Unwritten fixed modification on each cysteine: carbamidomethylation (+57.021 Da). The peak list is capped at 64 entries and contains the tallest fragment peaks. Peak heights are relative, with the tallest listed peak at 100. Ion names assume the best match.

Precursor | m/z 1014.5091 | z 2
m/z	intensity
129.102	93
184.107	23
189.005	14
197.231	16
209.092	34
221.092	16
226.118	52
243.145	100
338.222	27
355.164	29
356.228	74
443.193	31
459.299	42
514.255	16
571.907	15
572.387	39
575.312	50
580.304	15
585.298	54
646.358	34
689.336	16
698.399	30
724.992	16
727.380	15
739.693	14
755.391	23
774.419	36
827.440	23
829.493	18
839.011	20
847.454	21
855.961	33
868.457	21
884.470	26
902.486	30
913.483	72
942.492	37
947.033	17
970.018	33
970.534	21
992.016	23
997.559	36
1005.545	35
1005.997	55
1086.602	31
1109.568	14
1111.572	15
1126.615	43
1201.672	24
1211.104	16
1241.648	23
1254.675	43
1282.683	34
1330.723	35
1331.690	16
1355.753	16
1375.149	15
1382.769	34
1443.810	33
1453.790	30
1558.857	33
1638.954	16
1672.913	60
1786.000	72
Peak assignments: b2-NH3 226.118, b2 243.145, b3-H2O 338.222, b3 356.228, y5 575.312, b5 585.298, y6 646.358, b6 698.399, b13 2+ 727.380, y7 774.419, b7 827.440, y8-H2O 884.470, b17 2+ 970.018, precursor-NH3 2+ 1005.997, y10 1086.602, b10-NH3 1109.568
Rank 1: NKLNDLEDALQQAKEDLA 90%
Mods: none
Elemental formula: C85H142N24O33
Explained intensity: 32%
Cleavages seen: 10 of 17
Protein match: Keratin, type II cytoskeletal 1 (KRT1, P04264)
Residues: 442-459
Measured neutral mass: 2027.004 Da
Residues the ladder does not order: N1-K2, N4-D5, A9-Q11, K14-L17

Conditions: The analysed material came from Homo sapiens. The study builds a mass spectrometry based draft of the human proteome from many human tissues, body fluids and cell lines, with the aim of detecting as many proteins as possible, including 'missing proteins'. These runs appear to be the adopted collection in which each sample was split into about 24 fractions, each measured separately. These are HCD spectra.